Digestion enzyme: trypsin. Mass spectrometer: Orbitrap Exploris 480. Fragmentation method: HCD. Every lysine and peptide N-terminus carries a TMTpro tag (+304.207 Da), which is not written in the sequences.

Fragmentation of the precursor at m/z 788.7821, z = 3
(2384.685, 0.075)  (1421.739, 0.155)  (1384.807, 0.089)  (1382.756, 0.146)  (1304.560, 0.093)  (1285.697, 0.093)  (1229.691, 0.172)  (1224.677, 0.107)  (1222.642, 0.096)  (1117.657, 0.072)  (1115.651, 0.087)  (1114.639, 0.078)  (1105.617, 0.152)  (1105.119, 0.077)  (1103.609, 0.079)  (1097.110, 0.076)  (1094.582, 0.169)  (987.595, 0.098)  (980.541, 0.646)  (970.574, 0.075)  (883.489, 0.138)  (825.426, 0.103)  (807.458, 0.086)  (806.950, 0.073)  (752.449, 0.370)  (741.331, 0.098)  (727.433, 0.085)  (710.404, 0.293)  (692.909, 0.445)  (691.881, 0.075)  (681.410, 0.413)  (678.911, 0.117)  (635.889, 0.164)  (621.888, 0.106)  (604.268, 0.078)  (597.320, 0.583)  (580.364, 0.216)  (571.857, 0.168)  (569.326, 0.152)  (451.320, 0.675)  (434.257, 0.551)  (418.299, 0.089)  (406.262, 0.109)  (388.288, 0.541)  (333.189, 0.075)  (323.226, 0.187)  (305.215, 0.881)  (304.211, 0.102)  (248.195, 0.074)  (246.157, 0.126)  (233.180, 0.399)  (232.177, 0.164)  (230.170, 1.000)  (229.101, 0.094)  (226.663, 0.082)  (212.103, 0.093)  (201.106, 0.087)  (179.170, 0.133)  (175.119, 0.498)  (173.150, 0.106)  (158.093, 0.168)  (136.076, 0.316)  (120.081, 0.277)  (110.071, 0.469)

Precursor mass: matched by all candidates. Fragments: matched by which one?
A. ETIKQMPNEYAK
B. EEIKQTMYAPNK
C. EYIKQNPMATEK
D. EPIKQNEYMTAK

EYIKQNPMATEK, labeled C. The matched b and y ions number 2 for A, 2 for B, 16 for C and 2 for D.

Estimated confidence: 0.99
What each peak is:
451.320 → y1
580.364 → y2
681.410 → y3
752.449 → y4
883.489 → y5
980.541 → y6
1094.582 → y7
1222.642 → y8
434.257 → b1
597.320 → b2
710.404 → b3
571.857 → b4++
635.889 → b5++
1384.807 → b6
692.909 → b6++
806.950 → b8++
406.262 → a1
569.326 → a2
201.106 → internal PM-CO
212.103 → internal NP
229.101 → internal PM
136.076 → imm Y
305.215 → whole tag
807.458 → b8++ isotope